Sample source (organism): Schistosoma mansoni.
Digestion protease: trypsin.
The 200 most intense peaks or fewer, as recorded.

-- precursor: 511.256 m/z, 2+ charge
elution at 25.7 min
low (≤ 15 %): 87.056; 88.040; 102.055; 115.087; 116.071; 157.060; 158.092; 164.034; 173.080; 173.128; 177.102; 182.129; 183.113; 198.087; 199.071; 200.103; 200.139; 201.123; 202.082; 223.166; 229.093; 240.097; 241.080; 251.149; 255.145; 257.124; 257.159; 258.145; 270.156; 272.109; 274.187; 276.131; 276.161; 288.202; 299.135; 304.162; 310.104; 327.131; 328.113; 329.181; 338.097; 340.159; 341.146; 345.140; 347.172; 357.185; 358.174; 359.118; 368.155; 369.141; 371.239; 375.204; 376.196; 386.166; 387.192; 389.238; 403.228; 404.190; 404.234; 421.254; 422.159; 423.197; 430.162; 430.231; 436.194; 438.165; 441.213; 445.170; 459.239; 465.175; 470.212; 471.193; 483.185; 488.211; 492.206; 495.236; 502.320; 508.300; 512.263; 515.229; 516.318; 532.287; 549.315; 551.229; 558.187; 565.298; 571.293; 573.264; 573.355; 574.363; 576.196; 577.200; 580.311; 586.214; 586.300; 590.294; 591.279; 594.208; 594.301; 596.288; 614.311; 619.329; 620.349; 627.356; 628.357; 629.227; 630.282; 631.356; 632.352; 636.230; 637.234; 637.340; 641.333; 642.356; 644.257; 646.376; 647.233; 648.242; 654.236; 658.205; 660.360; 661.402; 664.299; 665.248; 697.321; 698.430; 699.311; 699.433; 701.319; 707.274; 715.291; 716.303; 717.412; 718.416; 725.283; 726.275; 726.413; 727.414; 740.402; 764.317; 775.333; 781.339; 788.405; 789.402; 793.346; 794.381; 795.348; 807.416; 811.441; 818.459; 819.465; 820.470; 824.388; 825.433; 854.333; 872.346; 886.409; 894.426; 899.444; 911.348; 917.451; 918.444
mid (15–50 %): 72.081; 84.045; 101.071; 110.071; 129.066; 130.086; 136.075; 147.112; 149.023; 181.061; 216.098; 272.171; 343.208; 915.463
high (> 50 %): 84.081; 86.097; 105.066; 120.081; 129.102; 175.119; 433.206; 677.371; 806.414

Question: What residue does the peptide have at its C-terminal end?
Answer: R, that is, arginine.

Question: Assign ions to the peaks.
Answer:
ion	m/z
y1	175.119
y2	274.187
y3	421.254
y4	549.315
y5	620.349
y6	677.371
y7	806.414
b2	216.098
b3	345.140
y1-NH3	158.092
y2-NH3	257.159
y4-NH3	532.287
y7-H2O	788.405
y8-NH3	917.451
b2-H2O	198.087
b2-NH3	199.071
b3-H2O	327.131
b3-NH3	328.113
int. GAQ	257.124
int. AQF	347.172
int. QFV	375.204
int. QEGA	386.166
int. GAQF	404.190
immonium V	72.081
immonium E-H2O	84.045
immonium Q	101.071
immonium E	102.055
immonium F	120.081
y7-H2O M+1	789.402
y7 M+1	807.416

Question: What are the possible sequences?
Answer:
1. SQEGAQFVR (high)
Probable second peptide in the scan: SNTGSALLEK/2 at m/z 510.27, with y1 147.112, b2 202.082, y3 389.238, y4 502.320, y5 573.355, y7 717.412, y8 818.459